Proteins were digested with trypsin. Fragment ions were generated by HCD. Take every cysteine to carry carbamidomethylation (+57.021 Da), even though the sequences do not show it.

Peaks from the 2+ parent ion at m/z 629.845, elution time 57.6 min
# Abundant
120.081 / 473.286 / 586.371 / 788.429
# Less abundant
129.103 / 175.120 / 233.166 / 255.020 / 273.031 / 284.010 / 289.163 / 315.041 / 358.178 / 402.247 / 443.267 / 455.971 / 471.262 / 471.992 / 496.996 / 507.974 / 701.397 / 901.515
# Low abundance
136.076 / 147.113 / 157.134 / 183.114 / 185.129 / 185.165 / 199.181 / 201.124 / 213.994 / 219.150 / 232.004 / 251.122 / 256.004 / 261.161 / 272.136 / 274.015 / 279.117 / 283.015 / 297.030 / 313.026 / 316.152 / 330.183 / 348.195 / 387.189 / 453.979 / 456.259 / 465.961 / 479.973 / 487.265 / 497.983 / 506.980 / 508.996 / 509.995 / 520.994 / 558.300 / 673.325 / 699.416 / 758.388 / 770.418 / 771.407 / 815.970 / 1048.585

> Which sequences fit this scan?
[-17.0265]-QVFISDIALNR, confident

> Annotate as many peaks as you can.
175.120 -> y1 +R; 289.163 -> y2 +N; 402.247 -> y3 +L; 473.286 -> y4 +A; 586.371 -> y5 +I; 701.397 -> y6 +D; 788.429 -> y7 +S; 901.515 -> y8 +I; 1048.585 -> y9 +F; 358.178 -> b3 +[-17.0265]-QVF; 471.262 -> b4 +I; 558.300 -> b5 +S; 673.325 -> b6 +D; 272.136 -> y2-NH3; 456.259 -> y4-NH3; 770.418 -> y7-H2O; 771.407 -> y7-NH3; 183.114 -> a2; 330.183 -> a3; 443.267 -> a4; 157.134 -> IA-CO internal; 185.129 -> IA internal; 201.124 -> IS internal; 233.166 -> FI-CO internal; 261.161 -> FI internal; 316.152 -> ISD internal; 348.195 -> FIS internal; 387.189 -> SDIA internal; 120.081 -> Imm-F

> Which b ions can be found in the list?
b3, b4, b5 and b6.

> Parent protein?
Inhibitor of Bruton tyrosine kinase (IBTK, Q9P2D0), residues 437 to 447.